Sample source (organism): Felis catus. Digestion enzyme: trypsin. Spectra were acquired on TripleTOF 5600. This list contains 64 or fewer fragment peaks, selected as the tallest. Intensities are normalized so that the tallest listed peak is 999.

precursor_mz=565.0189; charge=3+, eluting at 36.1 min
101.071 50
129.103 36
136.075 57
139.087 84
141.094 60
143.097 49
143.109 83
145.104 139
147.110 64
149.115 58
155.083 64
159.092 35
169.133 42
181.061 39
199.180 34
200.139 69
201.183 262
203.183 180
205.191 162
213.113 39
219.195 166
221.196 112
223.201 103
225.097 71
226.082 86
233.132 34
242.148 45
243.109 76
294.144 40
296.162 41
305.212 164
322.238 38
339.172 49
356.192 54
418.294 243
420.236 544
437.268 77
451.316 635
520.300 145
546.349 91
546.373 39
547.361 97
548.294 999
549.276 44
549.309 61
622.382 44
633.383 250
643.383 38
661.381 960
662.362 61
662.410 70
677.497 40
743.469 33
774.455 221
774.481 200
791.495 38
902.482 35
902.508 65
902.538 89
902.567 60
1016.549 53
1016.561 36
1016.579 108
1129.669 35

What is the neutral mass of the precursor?
1692.035 Da = 3 × (m/z − 1.00728).

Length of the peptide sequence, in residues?
Peptide length = 9 residues.

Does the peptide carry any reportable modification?
Yes: an iTRAQ 8-plex tag on the N-terminus and an iTRAQ 8-plex tag on K9.

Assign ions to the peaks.
- y1, 451.316
- y3, 677.497
- b1, 420.236
- b2, 548.294
- b3, 661.381
- b4, 774.455
- b5, 902.538
- b6, 1016.561
- b7, 1129.669
- y5-NH3, 902.567
- b3-H2O, 643.383
- a2, 520.300
- a3, 633.383
- QL internal, 242.148
- QN internal, 243.109
- IQN internal, 356.192
- imm(Q), 101.071
- whole tag, 305.212

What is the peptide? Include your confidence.
[iTRAQ8plex]-DQLIQNLLK[iTRAQ8plex]
Reliability: 0.99

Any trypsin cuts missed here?
The peptide contains none.

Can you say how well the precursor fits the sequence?
The deviation from the calculated m/z of 565.0205 is -2.7 ppm.

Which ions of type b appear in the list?
b1, b2, b3, b4, b5, b6 and b7.

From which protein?
L-lactate dehydrogenase (LDHA, A0ABI7YCM0), residues 35 to 43.